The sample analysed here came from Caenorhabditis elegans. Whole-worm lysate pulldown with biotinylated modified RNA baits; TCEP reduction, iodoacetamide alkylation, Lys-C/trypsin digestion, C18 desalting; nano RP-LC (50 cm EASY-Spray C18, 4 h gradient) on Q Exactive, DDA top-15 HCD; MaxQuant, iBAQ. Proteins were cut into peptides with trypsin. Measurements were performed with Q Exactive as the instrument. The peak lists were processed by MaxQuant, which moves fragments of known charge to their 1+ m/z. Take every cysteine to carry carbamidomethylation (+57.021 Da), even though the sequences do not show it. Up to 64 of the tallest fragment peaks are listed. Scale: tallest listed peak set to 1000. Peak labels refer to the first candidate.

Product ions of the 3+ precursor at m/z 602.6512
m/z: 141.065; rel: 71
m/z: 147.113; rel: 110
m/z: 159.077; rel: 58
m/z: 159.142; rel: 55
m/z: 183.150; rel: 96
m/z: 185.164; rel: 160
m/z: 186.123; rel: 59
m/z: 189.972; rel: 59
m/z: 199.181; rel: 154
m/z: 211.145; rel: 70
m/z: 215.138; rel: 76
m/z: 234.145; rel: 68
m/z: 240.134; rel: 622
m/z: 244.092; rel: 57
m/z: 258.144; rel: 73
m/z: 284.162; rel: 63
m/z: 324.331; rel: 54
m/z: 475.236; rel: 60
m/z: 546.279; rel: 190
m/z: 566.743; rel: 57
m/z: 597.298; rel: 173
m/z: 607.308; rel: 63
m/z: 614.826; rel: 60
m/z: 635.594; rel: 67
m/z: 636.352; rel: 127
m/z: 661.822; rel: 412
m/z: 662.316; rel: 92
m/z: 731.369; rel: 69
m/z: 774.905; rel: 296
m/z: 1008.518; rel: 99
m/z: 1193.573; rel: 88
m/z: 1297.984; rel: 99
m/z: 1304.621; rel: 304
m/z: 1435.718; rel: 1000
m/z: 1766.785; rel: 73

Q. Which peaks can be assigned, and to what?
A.
y12: 1435.718
b3-H2O: 240.134
y11++: 661.822
y11-H2O: 1304.621
y13++: 774.905
y10++: 597.298
y1: 147.113
y8: 1008.518
b3: 258.144
b2-H2O: 141.065
y2: 234.145
b2: 159.077
internal EN: 244.092

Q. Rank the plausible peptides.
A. GTVLIENADELRNFSK (prob. 99%)